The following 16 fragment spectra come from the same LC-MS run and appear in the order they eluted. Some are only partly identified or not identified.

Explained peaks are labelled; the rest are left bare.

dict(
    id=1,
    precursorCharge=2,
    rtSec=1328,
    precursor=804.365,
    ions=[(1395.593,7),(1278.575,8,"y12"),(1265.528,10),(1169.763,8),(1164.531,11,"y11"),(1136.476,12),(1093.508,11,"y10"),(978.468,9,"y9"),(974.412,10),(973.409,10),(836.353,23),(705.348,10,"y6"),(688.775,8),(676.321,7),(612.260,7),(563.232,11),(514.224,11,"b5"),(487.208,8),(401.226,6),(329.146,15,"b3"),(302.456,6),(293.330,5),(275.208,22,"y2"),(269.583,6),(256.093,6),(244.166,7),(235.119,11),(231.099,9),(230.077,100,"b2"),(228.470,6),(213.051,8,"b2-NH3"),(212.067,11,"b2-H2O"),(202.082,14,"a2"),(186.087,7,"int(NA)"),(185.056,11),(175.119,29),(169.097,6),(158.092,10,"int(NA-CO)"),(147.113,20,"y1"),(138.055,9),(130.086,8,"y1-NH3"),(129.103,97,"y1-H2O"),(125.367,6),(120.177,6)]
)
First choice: DNVNADSSVGEEDKK picked at isotope +1 [99%]
Mods: none
Formula: C63H103N19O30

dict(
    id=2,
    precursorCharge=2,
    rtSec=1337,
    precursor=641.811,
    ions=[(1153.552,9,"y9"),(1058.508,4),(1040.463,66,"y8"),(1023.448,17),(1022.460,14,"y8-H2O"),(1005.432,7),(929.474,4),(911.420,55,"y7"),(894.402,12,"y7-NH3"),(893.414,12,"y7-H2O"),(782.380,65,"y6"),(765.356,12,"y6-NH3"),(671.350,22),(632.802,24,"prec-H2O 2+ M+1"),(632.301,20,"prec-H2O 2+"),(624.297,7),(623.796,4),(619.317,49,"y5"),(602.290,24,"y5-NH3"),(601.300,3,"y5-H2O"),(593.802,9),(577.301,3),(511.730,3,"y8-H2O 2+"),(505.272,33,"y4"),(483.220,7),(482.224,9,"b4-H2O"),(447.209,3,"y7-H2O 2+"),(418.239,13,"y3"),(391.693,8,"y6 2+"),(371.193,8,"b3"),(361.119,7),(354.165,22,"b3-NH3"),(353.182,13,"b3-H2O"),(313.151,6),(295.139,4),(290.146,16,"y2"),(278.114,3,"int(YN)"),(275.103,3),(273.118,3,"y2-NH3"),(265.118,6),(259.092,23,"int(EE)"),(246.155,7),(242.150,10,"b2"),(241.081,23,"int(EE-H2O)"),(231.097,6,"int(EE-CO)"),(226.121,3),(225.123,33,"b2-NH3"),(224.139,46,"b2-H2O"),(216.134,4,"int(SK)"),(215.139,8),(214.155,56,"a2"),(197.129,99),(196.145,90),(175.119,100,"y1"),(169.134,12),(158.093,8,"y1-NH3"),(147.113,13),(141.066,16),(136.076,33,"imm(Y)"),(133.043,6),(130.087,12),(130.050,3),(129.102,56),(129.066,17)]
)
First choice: QLEEYNSKDR picked at isotope +1 [99%]
Mods: none
Formula: C53H84N16O21

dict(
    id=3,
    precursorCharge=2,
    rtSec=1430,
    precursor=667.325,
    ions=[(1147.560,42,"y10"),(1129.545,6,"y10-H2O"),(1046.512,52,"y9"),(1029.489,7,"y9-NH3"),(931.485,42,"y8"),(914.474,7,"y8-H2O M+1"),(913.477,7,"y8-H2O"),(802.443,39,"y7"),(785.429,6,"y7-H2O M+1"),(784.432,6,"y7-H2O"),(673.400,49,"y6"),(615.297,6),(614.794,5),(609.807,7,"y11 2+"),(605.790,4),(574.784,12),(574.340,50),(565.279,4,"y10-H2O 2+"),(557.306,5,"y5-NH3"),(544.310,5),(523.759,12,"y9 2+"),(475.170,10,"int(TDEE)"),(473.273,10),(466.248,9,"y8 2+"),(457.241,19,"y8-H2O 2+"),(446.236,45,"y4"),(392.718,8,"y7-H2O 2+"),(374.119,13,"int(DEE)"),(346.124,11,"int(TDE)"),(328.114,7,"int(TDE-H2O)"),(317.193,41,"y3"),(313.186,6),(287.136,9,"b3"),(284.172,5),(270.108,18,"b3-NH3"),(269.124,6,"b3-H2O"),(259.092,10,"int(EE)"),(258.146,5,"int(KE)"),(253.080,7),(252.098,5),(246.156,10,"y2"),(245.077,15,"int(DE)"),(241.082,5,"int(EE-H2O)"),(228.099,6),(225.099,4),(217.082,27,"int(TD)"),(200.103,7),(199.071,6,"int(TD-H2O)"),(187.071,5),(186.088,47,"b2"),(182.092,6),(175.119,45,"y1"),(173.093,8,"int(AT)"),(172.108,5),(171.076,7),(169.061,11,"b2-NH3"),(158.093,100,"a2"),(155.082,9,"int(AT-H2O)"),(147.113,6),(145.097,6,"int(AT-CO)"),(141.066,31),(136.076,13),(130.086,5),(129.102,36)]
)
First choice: NATDEEVKEAAR picked at isotope +1 [99%]
Mods: none
Formula: C53H89N17O23

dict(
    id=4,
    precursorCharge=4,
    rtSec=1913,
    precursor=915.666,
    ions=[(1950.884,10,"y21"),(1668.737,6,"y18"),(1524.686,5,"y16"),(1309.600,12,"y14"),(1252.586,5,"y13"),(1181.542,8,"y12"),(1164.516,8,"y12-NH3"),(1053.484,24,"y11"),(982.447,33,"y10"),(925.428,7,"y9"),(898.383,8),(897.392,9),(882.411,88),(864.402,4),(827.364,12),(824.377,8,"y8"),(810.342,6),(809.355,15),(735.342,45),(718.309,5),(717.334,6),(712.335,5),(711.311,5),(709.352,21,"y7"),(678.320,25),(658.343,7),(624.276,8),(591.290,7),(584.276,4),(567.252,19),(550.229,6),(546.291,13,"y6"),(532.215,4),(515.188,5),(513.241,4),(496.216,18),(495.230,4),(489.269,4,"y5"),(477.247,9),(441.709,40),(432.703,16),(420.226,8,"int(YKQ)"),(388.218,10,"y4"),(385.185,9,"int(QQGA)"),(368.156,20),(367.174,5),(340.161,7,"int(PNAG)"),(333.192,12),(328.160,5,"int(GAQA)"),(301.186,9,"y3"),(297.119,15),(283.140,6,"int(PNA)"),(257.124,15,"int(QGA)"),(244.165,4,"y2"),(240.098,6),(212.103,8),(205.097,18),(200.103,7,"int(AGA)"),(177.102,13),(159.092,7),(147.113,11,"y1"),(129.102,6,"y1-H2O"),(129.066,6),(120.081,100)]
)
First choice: IAEEM[Oxidation]YKQQGAQAGADPNAGSSQGAQAGTDYGTSGPK picked at isotope +2 [85%]; or something else [15%]
Mods: oxidation on M5
Formula: C150H233N45O60S

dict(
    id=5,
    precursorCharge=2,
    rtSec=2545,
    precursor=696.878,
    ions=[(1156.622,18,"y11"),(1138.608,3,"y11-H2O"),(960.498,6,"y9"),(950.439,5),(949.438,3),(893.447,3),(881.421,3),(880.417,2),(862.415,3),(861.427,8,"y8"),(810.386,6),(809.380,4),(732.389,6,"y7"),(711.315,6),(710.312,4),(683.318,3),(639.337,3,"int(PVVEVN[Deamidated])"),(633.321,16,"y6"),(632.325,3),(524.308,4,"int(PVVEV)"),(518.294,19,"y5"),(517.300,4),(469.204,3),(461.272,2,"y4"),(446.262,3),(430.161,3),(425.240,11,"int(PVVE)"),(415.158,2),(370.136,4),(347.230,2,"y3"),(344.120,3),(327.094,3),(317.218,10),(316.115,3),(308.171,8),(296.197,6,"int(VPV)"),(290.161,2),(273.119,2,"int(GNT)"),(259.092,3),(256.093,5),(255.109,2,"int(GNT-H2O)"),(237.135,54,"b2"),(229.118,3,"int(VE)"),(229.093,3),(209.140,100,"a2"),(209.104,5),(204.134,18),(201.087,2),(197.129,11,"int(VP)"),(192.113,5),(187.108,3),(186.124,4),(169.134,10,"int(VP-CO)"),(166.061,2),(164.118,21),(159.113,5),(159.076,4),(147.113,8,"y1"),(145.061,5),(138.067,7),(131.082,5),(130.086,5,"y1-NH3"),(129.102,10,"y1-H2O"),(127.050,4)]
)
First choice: HVPVVEVN[Deamidated]GNTVK [99%]
Mods: deamidation on N8
Formula: C61H101N17O20

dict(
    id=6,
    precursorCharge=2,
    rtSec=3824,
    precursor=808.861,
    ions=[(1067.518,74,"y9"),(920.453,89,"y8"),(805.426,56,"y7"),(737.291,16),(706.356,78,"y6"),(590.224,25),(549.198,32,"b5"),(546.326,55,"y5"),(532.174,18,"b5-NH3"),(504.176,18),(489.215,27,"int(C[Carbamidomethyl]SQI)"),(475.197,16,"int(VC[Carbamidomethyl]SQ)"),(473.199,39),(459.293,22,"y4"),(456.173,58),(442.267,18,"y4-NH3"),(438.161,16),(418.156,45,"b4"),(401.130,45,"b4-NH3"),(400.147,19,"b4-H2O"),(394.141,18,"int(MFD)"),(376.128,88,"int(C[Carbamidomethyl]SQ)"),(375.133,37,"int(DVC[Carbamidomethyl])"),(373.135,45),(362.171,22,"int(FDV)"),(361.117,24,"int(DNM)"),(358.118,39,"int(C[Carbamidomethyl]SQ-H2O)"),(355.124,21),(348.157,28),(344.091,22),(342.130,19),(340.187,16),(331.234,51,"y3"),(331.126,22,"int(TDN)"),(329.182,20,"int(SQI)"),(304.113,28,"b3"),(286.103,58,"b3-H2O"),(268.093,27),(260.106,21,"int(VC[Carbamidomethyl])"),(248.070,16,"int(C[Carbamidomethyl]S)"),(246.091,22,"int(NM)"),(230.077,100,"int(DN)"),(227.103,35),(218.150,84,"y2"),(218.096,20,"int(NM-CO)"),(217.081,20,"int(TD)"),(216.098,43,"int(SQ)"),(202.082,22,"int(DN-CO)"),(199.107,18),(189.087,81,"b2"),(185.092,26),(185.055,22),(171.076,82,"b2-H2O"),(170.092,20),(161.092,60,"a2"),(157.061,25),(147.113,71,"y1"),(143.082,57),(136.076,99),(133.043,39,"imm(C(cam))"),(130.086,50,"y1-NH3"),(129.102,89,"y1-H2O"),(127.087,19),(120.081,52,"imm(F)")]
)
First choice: STDNMFDVC[Carbamidomethyl]SQIAK picked at isotope +1 [99%]
Mods: carbamidomethylation on C9
Formula: C66H106N18O25S2

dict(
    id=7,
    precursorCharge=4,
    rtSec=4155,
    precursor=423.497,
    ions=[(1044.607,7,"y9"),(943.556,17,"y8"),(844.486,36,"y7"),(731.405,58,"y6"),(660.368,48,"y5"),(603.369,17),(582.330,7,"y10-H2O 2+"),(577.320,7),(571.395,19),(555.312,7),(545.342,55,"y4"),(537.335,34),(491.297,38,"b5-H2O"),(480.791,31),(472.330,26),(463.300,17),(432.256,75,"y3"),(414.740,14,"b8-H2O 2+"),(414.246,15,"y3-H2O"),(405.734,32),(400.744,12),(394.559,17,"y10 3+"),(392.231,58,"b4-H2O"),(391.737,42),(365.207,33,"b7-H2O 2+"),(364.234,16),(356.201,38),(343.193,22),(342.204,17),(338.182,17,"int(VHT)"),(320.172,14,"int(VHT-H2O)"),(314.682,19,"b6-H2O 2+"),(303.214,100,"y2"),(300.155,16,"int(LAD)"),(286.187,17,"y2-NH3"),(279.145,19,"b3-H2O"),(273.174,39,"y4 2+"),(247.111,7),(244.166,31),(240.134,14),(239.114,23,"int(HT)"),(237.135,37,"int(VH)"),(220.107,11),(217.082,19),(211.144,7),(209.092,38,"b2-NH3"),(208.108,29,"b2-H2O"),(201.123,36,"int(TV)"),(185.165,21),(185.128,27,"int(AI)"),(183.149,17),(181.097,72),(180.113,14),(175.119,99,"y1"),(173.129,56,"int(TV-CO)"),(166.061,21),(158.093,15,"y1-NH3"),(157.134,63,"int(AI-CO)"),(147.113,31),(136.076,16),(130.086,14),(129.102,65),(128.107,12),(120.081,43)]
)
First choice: QPAIVHTVLADLEKR picked at isotope +1 [99%]
Mods: none
Formula: C75H128N22O22

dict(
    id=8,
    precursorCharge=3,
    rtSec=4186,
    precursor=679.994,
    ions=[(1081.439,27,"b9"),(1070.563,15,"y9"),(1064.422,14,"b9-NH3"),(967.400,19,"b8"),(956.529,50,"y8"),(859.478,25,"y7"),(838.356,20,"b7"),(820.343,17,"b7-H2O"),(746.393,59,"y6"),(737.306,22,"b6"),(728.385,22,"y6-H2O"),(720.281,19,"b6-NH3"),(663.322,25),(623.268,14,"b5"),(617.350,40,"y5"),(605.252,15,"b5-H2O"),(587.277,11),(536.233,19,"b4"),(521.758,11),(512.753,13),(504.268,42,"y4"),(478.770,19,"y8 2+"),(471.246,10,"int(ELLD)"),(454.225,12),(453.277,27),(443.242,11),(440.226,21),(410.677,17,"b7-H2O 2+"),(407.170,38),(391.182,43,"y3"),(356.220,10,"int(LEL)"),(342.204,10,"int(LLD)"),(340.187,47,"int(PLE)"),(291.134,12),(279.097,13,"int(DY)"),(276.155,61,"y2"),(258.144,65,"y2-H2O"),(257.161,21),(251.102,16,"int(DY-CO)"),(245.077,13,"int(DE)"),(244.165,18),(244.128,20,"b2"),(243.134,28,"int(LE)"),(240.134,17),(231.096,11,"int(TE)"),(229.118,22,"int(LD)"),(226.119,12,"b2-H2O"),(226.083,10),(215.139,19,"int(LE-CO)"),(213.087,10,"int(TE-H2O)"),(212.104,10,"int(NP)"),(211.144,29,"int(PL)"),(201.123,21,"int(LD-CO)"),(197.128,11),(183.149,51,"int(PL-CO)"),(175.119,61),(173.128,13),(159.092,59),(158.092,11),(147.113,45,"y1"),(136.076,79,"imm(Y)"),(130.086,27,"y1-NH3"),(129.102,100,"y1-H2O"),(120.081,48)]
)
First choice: KDYESNTENPLELLDEK picked at isotope +1 [99%]
Mods: none
Formula: C87H137N21O35

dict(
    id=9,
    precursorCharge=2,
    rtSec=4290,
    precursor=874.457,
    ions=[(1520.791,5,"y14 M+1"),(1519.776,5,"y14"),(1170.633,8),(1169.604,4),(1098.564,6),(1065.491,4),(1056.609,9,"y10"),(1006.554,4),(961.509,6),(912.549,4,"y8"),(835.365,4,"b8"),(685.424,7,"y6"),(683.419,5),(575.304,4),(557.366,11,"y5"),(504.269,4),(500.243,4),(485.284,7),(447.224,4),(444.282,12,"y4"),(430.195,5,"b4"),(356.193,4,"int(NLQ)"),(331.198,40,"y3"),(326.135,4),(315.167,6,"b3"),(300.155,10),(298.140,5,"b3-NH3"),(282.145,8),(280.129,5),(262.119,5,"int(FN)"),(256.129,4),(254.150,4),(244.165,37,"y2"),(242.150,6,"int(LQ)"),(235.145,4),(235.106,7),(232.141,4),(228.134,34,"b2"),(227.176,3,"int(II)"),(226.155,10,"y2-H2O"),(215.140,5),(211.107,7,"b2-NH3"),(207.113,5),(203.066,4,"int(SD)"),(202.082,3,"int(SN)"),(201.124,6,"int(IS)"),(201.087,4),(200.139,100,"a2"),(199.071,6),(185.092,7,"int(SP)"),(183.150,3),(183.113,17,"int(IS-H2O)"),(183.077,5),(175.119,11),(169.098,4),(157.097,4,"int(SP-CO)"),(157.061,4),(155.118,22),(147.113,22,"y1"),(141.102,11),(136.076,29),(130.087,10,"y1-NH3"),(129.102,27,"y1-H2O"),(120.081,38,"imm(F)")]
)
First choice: NISDFNGSNLQIISPK picked at isotope +1 [99%]
Mods: none
Formula: C76H123N21O26

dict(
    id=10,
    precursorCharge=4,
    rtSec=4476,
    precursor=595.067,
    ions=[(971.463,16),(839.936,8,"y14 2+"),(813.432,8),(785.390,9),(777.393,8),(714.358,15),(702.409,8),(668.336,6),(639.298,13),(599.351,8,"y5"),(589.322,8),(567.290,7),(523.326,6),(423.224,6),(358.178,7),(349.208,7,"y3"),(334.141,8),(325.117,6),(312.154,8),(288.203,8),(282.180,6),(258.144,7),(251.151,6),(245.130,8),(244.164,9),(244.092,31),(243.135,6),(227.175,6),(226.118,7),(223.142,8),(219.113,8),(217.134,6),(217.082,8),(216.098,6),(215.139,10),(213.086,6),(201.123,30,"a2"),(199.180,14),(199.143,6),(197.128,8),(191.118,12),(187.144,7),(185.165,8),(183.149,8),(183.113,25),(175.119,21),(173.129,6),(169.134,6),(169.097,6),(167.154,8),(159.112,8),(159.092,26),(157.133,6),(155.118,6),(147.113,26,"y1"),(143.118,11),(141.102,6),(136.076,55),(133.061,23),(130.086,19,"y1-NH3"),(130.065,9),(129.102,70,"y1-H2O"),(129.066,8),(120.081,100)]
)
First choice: EVN[Deamidated]QLIEEETNKVLHHLTTK picked at isotope +1 [40%]; or EVNQ[Deamidated]LIEEETNKVLHHLTTK picked at isotope +1 [10%]; or something else [50%]

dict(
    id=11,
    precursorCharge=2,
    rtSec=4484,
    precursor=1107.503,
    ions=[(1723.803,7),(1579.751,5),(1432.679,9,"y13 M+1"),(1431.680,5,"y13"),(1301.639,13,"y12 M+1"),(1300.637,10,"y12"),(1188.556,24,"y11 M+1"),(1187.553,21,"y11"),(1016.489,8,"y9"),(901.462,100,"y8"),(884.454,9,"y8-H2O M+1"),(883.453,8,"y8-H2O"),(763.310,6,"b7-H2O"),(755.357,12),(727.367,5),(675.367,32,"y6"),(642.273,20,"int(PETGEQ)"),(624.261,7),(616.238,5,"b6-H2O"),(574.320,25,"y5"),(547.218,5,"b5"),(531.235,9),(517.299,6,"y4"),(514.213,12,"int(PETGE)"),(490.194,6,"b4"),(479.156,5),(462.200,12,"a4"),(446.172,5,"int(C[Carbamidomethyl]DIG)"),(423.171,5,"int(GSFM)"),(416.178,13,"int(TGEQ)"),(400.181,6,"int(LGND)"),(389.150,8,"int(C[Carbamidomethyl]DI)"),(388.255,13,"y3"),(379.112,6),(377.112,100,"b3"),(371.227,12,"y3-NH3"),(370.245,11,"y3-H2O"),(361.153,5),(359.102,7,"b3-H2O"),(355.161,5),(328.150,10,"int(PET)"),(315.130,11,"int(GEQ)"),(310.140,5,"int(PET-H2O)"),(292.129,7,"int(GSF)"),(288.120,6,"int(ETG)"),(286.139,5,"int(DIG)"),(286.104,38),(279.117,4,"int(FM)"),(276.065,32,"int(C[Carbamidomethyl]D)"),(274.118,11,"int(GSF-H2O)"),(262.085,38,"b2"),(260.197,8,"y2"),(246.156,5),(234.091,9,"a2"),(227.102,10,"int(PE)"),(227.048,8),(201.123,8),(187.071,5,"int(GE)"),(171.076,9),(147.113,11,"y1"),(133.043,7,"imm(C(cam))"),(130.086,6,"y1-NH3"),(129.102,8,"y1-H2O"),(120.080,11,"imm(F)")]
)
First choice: TC[Carbamidomethyl]DIGSFMLGNDPETGEQIK picked at isotope +2 [99%]
Mods: carbamidomethylation on C2
Formula: C92H146N24O35S2

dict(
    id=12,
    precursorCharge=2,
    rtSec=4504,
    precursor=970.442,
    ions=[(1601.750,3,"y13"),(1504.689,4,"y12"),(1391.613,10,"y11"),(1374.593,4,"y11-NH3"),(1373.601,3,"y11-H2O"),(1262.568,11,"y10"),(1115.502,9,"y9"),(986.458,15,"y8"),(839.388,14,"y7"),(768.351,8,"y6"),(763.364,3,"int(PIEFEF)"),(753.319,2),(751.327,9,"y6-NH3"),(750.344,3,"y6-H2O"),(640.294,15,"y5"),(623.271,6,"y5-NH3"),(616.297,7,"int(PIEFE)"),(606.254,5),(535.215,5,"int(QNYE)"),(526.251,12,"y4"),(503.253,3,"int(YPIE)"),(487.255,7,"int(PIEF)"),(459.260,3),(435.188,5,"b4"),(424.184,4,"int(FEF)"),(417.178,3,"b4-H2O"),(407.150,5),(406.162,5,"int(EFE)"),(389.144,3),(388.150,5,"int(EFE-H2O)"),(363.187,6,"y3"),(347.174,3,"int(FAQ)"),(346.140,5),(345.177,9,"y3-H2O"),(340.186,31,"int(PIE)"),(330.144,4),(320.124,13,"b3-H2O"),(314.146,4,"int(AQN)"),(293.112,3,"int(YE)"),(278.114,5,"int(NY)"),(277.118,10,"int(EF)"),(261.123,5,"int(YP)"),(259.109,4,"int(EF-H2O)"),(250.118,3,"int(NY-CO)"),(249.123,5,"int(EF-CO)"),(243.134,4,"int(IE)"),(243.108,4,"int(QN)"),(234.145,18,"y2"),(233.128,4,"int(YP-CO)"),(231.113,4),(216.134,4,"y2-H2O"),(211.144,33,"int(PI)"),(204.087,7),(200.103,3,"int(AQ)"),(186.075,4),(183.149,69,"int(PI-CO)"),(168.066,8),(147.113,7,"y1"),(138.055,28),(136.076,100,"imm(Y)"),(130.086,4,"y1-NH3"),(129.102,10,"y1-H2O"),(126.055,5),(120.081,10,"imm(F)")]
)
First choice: SSYPIEFEFAQNYESK picked at isotope +1 [99%]
Mods: none
Formula: C89H123N19O30

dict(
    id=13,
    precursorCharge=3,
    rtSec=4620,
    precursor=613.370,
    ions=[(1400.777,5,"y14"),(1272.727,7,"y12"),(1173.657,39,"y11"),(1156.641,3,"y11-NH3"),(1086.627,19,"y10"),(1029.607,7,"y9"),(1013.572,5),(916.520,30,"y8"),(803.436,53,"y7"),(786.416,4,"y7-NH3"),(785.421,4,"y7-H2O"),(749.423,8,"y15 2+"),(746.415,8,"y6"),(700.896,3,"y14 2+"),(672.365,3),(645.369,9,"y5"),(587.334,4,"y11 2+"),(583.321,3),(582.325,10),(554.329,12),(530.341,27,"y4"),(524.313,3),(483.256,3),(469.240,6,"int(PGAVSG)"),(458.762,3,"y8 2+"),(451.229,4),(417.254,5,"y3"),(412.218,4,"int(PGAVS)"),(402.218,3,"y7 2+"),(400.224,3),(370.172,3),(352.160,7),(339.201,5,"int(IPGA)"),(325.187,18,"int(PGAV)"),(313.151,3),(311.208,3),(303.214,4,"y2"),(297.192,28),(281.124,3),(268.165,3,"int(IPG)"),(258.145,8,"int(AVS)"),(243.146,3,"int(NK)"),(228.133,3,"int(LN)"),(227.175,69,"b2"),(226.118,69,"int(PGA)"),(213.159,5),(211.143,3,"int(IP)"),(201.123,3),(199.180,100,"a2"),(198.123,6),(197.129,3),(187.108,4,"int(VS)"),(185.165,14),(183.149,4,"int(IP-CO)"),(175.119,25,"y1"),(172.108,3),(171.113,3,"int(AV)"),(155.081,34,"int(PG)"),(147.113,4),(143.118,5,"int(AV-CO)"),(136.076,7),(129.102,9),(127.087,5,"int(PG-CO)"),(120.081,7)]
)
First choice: LIIPGAVSGLLGTDLNKR picked at isotope +1 [99%]
Mods: none
Formula: C82H145N23O24

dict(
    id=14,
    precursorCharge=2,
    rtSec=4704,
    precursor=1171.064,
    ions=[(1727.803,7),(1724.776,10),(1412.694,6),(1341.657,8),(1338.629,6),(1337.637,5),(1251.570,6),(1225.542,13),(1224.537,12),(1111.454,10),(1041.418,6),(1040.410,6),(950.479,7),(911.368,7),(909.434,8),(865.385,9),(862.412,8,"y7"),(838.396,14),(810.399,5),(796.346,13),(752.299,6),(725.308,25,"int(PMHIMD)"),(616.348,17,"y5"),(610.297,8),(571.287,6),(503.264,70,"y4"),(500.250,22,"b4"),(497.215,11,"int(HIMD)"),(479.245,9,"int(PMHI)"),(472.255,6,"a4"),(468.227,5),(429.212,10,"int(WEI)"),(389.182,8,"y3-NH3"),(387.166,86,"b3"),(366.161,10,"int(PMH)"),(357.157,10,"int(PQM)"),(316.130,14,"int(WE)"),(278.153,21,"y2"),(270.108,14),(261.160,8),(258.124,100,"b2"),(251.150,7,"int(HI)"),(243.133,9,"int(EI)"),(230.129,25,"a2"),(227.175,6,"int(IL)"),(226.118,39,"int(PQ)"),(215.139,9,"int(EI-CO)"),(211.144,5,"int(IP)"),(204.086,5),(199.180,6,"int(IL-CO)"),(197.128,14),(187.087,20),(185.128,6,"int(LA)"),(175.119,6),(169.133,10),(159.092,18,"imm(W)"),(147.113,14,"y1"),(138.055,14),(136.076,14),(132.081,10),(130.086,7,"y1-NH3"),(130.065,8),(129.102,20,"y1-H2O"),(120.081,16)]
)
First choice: AWEILAEDAPMHIMDIPQMK picked at isotope +2 [90%]
Mods: none
Formula: C104H163N25O30S3

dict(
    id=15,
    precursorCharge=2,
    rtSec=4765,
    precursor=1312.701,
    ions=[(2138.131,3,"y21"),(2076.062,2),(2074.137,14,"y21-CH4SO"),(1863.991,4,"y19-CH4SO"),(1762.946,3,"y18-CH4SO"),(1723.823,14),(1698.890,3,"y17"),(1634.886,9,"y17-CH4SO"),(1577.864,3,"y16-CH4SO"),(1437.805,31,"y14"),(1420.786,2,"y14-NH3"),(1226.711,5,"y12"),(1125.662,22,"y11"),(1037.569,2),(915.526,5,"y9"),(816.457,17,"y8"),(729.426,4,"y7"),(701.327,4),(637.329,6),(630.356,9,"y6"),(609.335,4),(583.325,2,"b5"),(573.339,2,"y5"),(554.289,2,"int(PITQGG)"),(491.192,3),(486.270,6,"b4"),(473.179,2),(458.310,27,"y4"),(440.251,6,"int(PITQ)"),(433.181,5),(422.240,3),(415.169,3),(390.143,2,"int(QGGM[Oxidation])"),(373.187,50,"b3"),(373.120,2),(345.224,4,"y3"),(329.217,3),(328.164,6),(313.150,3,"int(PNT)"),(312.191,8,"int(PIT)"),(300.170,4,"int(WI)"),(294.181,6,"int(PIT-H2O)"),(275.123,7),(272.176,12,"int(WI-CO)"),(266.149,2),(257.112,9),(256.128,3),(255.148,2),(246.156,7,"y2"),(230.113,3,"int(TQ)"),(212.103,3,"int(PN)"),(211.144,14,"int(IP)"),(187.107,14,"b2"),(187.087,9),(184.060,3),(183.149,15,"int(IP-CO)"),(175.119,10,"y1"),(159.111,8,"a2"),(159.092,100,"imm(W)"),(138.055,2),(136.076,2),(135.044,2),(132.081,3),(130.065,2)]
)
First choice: SVWIPITQGGM[Oxidation]PNTPLVSVGDLVAR picked at isotope +1 [99%]
Mods: oxidation on M11
Formula: C117H191N31O35S

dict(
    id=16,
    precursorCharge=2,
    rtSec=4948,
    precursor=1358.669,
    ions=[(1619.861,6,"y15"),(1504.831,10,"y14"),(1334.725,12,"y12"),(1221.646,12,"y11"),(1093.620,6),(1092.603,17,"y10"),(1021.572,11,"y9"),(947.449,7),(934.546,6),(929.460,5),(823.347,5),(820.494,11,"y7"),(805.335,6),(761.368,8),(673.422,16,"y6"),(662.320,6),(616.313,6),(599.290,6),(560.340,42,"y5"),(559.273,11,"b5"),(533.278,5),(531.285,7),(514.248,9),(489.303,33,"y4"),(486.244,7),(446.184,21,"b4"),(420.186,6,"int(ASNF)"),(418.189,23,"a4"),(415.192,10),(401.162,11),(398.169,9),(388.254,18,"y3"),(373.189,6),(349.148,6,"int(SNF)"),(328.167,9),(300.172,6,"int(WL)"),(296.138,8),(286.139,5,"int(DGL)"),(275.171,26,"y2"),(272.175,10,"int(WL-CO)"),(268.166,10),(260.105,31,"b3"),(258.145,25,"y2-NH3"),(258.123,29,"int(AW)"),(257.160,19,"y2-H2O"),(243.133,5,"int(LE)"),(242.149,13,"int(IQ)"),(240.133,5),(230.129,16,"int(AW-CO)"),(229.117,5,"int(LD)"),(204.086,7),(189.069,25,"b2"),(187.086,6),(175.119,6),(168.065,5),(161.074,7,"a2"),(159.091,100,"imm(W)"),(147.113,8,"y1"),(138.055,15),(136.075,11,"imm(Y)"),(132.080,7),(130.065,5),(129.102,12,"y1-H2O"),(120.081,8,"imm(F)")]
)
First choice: GMAWLDTGTYDGLLEASNFIATIQK picked at isotope +1 [99%]
Mods: none
Formula: C122H187N29O39S

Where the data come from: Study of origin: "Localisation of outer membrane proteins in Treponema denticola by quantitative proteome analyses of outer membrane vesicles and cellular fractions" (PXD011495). Sample: Treponema denticola ATCC 35405. SDS-PAGE for 6 min, in-gel trypsin digestion, Orbitrap (Q Exactive) LC-MS/MS, label-free quantification with MaxQuant. Experimental condition: strain: ATCC 35405. Proteolytic enzyme: trypsin. Which instrument? Q Exactive.